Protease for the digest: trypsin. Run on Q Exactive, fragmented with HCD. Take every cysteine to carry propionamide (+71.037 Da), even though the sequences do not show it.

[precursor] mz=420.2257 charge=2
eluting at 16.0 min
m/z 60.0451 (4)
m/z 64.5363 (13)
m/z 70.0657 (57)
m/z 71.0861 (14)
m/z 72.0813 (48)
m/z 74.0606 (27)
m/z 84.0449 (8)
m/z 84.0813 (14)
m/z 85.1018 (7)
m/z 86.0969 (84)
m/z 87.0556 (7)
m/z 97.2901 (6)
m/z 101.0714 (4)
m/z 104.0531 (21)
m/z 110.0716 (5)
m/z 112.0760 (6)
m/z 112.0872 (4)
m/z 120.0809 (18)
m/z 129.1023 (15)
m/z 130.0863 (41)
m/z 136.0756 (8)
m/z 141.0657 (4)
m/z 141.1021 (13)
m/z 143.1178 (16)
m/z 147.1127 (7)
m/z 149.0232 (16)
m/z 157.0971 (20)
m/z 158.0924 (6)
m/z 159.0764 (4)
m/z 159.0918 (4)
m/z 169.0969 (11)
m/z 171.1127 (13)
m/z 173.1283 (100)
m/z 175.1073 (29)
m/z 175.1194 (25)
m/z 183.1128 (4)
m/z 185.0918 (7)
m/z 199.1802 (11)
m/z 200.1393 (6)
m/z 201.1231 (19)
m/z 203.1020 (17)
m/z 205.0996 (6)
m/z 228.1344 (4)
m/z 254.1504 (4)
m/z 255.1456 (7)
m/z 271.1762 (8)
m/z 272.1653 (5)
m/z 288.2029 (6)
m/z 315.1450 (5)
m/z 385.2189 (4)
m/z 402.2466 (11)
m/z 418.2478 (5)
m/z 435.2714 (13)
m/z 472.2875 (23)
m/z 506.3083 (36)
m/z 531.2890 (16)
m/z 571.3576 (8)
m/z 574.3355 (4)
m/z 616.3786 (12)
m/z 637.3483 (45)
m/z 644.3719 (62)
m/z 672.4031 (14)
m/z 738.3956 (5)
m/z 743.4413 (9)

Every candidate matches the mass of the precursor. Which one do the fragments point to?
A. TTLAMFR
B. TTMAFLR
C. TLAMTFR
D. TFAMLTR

B, i.e. TTMAFLR. The b and y ion matches total 4 for A, 7 for B, 2 for C and 2 for D.

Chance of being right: 0.99
Fragment assignments: 74.0606: a1, 86.0969: L/I immonium, 104.0531: M immonium, 112.0872: R-NH3 immonium, 120.0809: F immonium, 158.0924: y1-NH3, 175.1073: a2, 175.1194: y1, 185.0918: b2-H2O, 203.1020: b2, 271.1762: y2-NH3, 288.2029: y2, 418.2478: y3-NH3, 435.2714: y3, 506.3083: y4, 637.3483: y5, 738.3956: y6